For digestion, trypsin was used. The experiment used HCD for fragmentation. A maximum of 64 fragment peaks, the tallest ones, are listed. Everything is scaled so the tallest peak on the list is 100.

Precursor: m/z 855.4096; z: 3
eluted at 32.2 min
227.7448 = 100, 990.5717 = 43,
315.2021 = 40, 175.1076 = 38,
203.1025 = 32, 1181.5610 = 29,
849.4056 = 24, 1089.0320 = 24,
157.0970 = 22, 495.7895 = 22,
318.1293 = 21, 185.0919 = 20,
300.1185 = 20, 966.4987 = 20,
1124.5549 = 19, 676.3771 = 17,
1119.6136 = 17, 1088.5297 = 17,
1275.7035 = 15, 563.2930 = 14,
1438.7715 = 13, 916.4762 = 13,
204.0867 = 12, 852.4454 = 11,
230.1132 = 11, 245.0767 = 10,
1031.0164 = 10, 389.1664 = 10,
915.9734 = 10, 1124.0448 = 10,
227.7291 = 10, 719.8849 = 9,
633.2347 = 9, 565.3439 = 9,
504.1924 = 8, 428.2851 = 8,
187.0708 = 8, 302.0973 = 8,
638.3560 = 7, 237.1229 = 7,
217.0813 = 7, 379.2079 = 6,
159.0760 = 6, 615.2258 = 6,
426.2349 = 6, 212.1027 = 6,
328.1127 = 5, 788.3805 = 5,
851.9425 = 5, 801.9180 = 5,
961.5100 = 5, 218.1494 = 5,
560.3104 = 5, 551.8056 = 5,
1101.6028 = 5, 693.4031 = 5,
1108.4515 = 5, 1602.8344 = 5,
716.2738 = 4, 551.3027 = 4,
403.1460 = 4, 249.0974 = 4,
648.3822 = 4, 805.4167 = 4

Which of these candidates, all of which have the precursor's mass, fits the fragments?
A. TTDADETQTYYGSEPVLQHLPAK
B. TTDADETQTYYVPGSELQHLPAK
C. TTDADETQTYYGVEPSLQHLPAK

Best fit: C

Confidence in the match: 99%
Marked peaks:
157.0970 → int(GV)
159.0760 → int(DA-CO)
175.1076 → a2
185.0919 → b2-H2O
187.0708 → int(DA)
203.1025 → b2
212.1027 → int(TQ-H2O)
217.0813 → int(TD)
218.1494 → y2
230.1132 → int(TQ)
245.0767 → int(DE)
300.1185 → b3-H2O
302.0973 → int(DAD)
315.2021 → y3
318.1293 → b3
379.2079 → int(LQH)
389.1664 → b4
403.1460 → int(TDAD)
426.2349 → int(PSLQ)
428.2851 → y4
495.7895 → y9²⁺
504.1924 → b5
551.3027 → y10-H2O²⁺
551.8056 → y10-H2O²⁺ isotope
560.3104 → y10²⁺
563.2930 → int(PSLQH)
565.3439 → y5
615.2258 → b6-H2O
633.2347 → b6
638.3560 → y12²⁺
676.3771 → y6-NH3
693.4031 → y6
716.2738 → b7-H2O
719.8849 → y13²⁺
849.4056 → precursor-H2O³⁺
851.9425 → y15²⁺
915.9734 → y16²⁺
916.4762 → y16²⁺ isotope
966.4987 → y17²⁺
990.5717 → y9
1031.0164 → y18²⁺
1088.5297 → y19²⁺
1089.0320 → y19²⁺ isotope
1101.6028 → y10-H2O
1119.6136 → y10
1124.0448 → y20²⁺
1124.5549 → y20²⁺ isotope
1181.5610 → y21²⁺
1275.7035 → y12
1438.7715 → y13